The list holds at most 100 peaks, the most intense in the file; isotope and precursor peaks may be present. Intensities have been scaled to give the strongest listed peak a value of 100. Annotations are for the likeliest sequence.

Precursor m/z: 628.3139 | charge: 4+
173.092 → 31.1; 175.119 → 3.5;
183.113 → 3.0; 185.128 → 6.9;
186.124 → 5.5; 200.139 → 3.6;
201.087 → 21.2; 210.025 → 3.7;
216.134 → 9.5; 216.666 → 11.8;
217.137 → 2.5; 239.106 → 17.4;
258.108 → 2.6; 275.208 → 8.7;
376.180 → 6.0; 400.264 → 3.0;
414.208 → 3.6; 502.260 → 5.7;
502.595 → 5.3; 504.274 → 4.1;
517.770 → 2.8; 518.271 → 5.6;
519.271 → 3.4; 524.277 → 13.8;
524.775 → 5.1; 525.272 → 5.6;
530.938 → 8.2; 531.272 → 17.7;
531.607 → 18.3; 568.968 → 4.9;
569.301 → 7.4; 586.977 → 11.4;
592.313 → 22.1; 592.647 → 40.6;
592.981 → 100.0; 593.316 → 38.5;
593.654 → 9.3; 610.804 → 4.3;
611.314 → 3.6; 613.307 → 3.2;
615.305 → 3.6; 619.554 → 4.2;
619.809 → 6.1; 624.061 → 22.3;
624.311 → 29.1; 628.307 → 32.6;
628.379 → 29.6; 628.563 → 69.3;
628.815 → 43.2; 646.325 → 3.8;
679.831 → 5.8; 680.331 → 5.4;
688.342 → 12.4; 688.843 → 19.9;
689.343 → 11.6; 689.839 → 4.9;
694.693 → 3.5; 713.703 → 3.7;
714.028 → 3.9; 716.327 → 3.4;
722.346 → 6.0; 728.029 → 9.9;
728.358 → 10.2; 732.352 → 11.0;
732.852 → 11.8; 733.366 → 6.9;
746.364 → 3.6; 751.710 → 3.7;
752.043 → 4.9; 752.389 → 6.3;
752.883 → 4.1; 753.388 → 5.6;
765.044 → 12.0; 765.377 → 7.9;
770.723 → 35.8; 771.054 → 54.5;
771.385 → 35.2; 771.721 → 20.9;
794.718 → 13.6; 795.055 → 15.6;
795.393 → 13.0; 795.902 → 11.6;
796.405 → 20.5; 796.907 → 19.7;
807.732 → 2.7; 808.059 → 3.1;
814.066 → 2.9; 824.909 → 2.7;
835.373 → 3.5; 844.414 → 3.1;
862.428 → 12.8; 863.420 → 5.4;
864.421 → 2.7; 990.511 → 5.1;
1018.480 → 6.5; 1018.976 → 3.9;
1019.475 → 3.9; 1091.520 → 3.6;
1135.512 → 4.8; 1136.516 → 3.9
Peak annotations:
- 376.180: y4
- 504.274: y5 +K
- 862.428: y8 +TEQ
- 990.511: y9 +K
- 524.277: y10^2 +G
- 1091.520: y25^2
- 728.029: y25^3
- 794.718: y27^3 +AE
- 200.139: b2 +KA
- 414.208: b10^2
- 610.804: b15^2
- 646.325: b16^2 +A
- 732.352: b18^2 +GD
- 824.909: b20^2 +GK
- 615.305: y6-17
- 844.414: y8-18
- 183.113: b2-17
- 517.770: b13-18^2
- 624.061: p-17^4
- 524.775: y10^2 isotope
- 525.272: y10^2 2nd isotope
- 624.311: p-17^4 isotope
- 728.358: y25^3 isotope
- 732.852: b18^2 isotope
- 795.055: y27^3 isotope
- 795.393: y27^3 2nd isotope
Ranking:
* KAEGGGGGGRPGAPAAGDGKTEQKGGDK (90%)
Modified residues: none | Chemical formula: C101H168N36O39 | Precursor mass error: -0.2 ppm | Backbone bonds with an ion: 11 of 27 | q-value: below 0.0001 | From protein: Heterogeneous nuclear ribonucleoprotein U (HNRNPU, Q00839) | Precursor neutral mass: 2509.226 Da | Residues the ladder does not order: G4-R10, P11-A15, G17-D18, T21-Q23, G25-K28

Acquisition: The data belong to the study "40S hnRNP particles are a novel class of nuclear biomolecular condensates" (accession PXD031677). The sample was taken from Homo sapiens. Proteins were digested with trypsin.